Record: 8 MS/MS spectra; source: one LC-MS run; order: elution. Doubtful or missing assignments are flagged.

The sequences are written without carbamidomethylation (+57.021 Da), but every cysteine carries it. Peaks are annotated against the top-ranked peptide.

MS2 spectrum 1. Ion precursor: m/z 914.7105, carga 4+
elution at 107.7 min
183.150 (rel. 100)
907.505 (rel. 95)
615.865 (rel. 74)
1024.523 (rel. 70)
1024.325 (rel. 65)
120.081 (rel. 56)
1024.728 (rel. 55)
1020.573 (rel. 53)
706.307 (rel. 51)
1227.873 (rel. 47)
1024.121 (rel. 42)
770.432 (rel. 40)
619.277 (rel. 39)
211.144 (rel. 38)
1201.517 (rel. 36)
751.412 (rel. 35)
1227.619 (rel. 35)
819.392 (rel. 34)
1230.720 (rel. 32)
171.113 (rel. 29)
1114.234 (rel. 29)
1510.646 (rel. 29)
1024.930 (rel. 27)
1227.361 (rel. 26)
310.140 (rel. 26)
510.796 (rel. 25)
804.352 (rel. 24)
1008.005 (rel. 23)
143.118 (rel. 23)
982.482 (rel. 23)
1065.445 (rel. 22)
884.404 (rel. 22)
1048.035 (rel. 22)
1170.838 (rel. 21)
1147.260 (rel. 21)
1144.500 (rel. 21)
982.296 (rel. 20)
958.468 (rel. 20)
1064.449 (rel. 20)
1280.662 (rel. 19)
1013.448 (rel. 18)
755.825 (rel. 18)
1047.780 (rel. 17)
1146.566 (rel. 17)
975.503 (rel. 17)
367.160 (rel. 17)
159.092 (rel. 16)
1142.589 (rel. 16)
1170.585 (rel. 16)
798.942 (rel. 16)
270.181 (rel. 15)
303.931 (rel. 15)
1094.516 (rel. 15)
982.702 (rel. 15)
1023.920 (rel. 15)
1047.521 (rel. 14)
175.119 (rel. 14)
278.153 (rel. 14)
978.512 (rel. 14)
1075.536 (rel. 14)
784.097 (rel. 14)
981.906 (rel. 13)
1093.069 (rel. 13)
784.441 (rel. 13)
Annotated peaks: 278.15 = y2, 619.28 = y5, 310.14 = y5++, 706.31 = y6, 819.39 = y7, 1094.52 = y9, 171.11 = b2, 270.18 = b3, 1142.59 = b20++, 143.12 = a2, 120.08 = imm. F
Peptide: GIVPLAQSFKENEMRENLQVFEFQLSPEDMK at M+2
Probability: 90%
Not ruled out: none in contention
Theoretical neutral mass: 3652.7906 Da
Order not shown by the fragments: G1-I2, P4-V20, F21-E22, F23-Q24, P27-D29, M30-K31

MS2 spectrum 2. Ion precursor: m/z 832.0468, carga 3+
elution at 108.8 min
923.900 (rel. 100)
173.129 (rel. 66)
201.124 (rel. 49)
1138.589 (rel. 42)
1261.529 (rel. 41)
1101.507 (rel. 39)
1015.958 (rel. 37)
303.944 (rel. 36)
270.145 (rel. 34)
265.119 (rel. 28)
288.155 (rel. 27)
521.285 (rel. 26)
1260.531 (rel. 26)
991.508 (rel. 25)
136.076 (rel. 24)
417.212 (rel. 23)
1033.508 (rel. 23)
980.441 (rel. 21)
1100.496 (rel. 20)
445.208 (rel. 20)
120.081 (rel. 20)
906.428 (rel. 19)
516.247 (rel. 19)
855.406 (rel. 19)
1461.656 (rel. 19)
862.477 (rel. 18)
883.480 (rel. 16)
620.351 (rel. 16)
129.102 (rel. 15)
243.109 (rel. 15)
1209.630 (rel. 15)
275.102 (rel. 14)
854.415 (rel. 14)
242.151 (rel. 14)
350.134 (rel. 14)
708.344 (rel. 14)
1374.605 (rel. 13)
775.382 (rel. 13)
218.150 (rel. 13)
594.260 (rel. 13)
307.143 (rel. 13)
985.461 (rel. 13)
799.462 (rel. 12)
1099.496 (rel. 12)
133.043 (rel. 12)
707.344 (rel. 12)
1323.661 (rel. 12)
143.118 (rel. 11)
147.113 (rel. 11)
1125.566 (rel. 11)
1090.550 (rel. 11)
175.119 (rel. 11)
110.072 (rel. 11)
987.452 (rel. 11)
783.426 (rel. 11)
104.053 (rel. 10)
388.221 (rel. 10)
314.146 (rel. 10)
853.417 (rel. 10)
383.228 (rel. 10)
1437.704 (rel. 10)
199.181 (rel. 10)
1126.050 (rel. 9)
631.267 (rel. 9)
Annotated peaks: 147.11 = y1, 307.14 = y2, 923.90 = y14++, 980.44 = y15++, 1015.96 = y16++, 350.13 = b3, 129.10 = y1-H2O, 275.10 = b2-H2O, 445.21 = b4-H2O, 516.25 = b5-H2O, 265.12 = a2, 242.15 = int. GIA, 120.08 = imm. F, 133.04 = imm. C(cam), 136.08 = imm. Y
Peptide: EYGIALPCLLDADRYFCECK at M+1
Probability: 90%
Not ruled out: none in contention
Theoretical neutral mass: 2492.1174 Da
Order not shown by the fragments: E1-G3, P7-E18

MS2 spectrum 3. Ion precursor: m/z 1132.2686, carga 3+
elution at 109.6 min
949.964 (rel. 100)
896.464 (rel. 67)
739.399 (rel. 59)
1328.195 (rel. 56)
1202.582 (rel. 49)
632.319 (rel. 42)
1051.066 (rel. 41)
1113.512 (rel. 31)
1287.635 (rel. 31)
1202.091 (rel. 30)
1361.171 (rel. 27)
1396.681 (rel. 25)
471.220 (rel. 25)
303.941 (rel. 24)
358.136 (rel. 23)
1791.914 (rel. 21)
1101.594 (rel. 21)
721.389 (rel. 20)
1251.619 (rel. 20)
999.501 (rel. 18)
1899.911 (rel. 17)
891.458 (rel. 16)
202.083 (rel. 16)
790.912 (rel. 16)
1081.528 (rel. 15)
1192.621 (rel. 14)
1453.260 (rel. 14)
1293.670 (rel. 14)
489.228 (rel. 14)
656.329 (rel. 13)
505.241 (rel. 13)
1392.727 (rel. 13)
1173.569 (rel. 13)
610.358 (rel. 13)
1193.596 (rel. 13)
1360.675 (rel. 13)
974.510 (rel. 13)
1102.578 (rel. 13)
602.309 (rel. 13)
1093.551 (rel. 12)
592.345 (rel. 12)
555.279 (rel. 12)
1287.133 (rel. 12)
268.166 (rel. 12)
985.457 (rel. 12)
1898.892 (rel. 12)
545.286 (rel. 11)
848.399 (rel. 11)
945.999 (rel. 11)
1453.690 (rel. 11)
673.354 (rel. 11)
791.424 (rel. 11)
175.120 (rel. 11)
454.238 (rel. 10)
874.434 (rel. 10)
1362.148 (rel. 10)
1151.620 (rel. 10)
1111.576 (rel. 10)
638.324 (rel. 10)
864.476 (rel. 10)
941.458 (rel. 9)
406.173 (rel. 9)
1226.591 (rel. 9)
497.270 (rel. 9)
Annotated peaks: 175.12 = y1, 632.32 = y5, 974.51 = y9, 1111.58 = y10, 790.91 = y15++, 1791.91 = y17, 896.46 = y17++, 946.00 = y18++, 1051.07 = y20++, 1101.59 = y21++, 1328.20 = y26++, 1392.73 = y27++, 268.17 = b3, 497.27 = b6, 610.36 = b7, 739.40 = b8, 1093.55 = b12, 1192.62 = b13, 1293.67 = b14, 592.35 = b7-H2O, 721.39 = b8-H2O, 555.28 = int. PDAAVT
Peptide: APVAGTLEPDAAVTPIVPNPASLTHSLAAICSPR at M+1
Probability: 90%
Not ruled out: none in contention
Theoretical neutral mass: 3392.7762 Da
Order not shown by the fragments: A1-V3, A4-T6, P9-A12, P15-I16, P18-N19, P20-T24, S26-A29, I30-P33

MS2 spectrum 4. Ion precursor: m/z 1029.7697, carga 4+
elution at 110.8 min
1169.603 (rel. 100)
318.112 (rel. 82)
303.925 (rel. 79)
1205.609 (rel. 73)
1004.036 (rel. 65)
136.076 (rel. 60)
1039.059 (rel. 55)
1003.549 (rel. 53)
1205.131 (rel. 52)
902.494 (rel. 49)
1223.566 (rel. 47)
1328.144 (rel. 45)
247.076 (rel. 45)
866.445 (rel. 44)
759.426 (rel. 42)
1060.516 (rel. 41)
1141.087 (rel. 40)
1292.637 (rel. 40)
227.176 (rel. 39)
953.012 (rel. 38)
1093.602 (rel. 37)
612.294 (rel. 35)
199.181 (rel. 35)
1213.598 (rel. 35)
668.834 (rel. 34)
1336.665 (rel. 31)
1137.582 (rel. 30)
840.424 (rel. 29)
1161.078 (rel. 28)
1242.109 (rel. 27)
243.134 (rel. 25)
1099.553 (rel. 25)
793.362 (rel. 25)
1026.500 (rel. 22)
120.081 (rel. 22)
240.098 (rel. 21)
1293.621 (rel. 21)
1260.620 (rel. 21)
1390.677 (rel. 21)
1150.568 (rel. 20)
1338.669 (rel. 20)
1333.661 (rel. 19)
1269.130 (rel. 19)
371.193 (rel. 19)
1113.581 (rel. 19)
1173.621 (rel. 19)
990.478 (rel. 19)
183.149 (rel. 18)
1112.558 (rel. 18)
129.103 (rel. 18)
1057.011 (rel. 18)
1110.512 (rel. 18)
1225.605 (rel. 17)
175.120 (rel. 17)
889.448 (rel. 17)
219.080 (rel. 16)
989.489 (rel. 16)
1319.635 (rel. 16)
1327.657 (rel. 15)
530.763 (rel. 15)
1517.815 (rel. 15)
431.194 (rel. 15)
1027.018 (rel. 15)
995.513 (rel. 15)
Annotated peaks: 175.12 = y1, 866.45 = y7, 1093.60 = y9, 1517.82 = y13, 759.43 = y13++, 902.49 = y16++, 953.01 = y17++, 1003.55 = y18++, 1039.06 = y19++, 1112.56 = y20++, 1141.09 = y21++, 1169.60 = y22++, 1205.13 = y23++, 1269.13 = y24++, 1333.66 = y25++, 889.45 = y25+++, 227.18 = b2, 793.36 = b6, 989.49 = b8, 1060.52 = b9, 1223.57 = b10, 1336.67 = b11, 1161.08 = y22-NH3++, 1260.62 = y24-NH3++, 1319.64 = b11-NH3, 199.18 = a2, 219.08 = int. M(+15.99)A, 243.13 = int. IE, 371.19 = int. IEQ, 136.08 = imm. Y
Peptide: LLYECNPVAYIIEQAGGM(+15.99)ATTGTQPVLDVKPESIHQR at M+1
Probability: 98%
Not ruled out: none in contention
Theoretical neutral mass: 4114.0504 Da
Order not shown by the fragments: Y3-N6, P7-V8, G22-Q24, P25-D28, V29-K30, P31-Q36

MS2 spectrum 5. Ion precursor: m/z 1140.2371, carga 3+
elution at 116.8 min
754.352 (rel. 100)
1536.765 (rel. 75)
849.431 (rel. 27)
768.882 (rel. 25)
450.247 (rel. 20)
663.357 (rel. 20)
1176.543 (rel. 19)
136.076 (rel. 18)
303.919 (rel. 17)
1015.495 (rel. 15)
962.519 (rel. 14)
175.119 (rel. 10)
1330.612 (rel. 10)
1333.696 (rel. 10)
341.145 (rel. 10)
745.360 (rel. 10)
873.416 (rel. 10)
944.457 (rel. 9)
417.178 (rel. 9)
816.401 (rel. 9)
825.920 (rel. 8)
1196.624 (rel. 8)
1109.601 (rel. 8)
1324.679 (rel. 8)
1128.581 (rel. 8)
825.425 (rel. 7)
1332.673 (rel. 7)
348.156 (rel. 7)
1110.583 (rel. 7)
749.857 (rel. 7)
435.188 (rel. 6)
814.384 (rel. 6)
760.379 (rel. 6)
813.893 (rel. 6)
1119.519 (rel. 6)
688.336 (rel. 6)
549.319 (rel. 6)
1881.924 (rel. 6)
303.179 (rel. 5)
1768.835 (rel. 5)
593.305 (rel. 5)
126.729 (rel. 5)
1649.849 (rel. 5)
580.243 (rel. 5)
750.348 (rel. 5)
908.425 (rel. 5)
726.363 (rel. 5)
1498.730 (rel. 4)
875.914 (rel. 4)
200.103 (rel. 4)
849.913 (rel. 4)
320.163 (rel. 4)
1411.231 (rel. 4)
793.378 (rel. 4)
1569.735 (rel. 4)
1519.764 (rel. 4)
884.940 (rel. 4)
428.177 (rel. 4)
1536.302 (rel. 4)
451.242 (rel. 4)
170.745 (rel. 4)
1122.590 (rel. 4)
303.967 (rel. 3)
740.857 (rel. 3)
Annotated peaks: 175.12 = y1, 303.18 = y2, 450.25 = y3, 549.32 = y4, 663.36 = y5, 849.43 = y6, 962.52 = y7, 1109.60 = y8, 1196.62 = y9, 1324.68 = y10, 1536.77 = y12, 768.88 = y12++, 1649.85 = y13, 825.43 = y13++, 1332.67 = y27++, 750.35 = b16++, 814.38 = b18++, 849.91 = b19++, 760.38 = y12-NH3++, 200.10 = int. AAG, 341.15 = int. PDQ, 428.18 = int. PDQS, 688.34 = int. PDQSFL, 136.08 = imm. Y, 825.92 = y13++ isotope
Peptide: (+43.01)-AAYSYRPGPGGGPGPAAGAALPDQSFLWNVFQR
Probability: 50%
Not ruled out: none in contention

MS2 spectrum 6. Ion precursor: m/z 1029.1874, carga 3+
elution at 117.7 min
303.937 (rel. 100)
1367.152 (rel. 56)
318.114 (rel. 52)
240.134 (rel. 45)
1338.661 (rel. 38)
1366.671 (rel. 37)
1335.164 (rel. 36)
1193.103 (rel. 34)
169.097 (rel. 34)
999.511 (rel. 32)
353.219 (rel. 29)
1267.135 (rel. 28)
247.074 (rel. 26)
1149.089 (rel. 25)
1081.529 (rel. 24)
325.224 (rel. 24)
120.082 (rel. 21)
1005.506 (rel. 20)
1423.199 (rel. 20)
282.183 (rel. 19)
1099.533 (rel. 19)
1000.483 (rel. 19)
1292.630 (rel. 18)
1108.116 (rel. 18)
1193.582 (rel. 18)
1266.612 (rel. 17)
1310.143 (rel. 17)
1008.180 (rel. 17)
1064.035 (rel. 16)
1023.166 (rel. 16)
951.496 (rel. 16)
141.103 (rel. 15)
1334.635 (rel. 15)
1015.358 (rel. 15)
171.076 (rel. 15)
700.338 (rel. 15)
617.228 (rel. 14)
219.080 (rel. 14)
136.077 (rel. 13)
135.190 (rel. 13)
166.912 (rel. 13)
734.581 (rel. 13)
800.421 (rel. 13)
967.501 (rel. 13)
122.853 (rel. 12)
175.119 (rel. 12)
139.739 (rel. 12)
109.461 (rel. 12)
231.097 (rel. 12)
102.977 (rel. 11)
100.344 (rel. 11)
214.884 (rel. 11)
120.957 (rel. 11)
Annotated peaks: 175.12 = y1, 999.51 = y16++, 1064.04 = y17++, 1149.09 = y19++, 1366.67 = y24++, 169.10 = b2, 240.13 = b3, 353.22 = b4, 141.10 = a2, 325.22 = a4, 282.18 = int. PAL, 120.08 = imm. F
Peptide: APALGGSFSGLEPMGLLWAM(+15.99)EPERPLWR at M+1
Probability: 40%
Not ruled out: APALGGSFSGLEPMGLLWAMEP(+15.99)ERPLWR at M+1 - 15%; APALGGSFSGLEPMGLLWAMEPERP(+15.99)LWR at M+1 - 15%; APALGGSFSGLEPM(+15.99)GLLWAMEPERPLWR at M+1 - 10%
The doubt is over which residue is modified.

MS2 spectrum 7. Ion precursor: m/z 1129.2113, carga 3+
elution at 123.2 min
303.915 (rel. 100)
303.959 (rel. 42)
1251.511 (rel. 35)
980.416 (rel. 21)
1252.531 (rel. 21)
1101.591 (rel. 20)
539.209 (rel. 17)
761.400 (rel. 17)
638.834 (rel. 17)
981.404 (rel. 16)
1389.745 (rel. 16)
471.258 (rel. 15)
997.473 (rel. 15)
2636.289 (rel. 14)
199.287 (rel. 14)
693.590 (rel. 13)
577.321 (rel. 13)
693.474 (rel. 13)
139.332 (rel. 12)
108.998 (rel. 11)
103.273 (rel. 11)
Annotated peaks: 539.21 = y4, 980.42 = y9, 1251.51 = y12, 471.26 = b5, 638.83 = b13++, 1389.75 = b14
Peptide: SALQAIGVEAHQAIMIGDDIVGDVGGAQQCGM(+15.99)R at M+2
Probability: 60%
Not ruled out: none in contention

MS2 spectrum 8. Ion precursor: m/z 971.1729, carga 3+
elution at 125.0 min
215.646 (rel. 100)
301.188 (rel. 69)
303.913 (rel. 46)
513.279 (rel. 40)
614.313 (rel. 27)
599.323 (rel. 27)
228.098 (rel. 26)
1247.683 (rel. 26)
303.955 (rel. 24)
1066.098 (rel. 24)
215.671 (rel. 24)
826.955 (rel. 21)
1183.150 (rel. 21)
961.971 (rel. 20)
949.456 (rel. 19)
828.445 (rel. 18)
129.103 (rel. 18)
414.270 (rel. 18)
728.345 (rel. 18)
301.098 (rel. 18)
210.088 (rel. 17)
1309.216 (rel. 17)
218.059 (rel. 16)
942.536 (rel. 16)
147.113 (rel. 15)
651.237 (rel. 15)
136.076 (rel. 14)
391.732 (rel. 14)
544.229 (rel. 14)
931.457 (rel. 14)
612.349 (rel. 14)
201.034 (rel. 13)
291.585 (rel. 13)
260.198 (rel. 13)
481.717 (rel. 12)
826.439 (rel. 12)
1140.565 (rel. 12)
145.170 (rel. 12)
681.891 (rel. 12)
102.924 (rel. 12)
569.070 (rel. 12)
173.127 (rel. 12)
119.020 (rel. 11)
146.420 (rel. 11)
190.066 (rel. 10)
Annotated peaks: 147.11 = y1, 301.19 = y3, 414.27 = y4, 1066.10 = y19++, 1183.15 = y21++, 1247.68 = y22++, 218.06 = b2, 961.97 = b18++, 129.10 = y1-H2O, 301.10 = b3-H2O, 190.07 = a2, 136.08 = imm. Y
Peptide: GCTVESFPLVIAGEHN(+0.98)IPWLLYLPGK
Probability: 75%
Not ruled out: none in contention

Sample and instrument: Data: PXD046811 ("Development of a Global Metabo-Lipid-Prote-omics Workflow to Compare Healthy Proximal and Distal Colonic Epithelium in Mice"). The biological source of the sample is Mus musculus. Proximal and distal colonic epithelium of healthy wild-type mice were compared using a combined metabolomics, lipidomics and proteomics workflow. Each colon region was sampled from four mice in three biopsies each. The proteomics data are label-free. The sample: genotype: wild type; health: healthy. Digestion protease: trypsin. How were the spectra acquired? On Q Exactive HF-X, using HCD.